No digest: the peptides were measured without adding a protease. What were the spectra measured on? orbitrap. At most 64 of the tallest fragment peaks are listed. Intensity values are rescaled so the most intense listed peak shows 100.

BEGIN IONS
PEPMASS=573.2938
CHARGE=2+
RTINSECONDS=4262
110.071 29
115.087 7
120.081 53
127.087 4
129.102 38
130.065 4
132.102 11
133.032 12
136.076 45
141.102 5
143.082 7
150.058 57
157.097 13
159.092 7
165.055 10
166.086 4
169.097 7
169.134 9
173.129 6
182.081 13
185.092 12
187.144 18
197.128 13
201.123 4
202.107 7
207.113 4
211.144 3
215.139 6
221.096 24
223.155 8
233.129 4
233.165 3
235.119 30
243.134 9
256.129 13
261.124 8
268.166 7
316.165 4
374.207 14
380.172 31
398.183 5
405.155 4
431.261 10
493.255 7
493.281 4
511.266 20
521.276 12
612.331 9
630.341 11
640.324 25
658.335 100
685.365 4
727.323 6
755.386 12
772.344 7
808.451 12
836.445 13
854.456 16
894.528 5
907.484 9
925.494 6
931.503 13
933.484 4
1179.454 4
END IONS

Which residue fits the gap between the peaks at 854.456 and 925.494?
Gap 71.038: alanine (A), residue mass 71.037.

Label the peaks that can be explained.
150.058 y1; 221.096 y2; 235.119 b2; 398.183 b3; 511.266 b4; 658.335 b5; 755.386 b6; 854.456 b7; 925.494 b8; 380.172 b3-H2O; 493.255 b4-H2O; 640.324 b5-H2O; 836.445 b7-H2O; 907.484 b8-H2O; 630.341 a5; 115.087 internal AA-CO; 143.082 internal AA; 169.134 internal PV-CO; 197.128 internal PV; 233.129 internal PY-CO; 261.124 internal PY; 268.166 internal PVA; 374.207 internal PYL; 521.276 internal PYLF; 110.071 Imm-H; 120.081 Imm-F; 136.076 Imm-Y

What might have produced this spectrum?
{"HPYLFPVAAM": "secure, 99%"}

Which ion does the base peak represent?
At m/z 658.335 the ion is b5, which denotes the first 5 residues (HPYLF), charge 1+.

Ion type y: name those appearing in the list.
y1 and y2.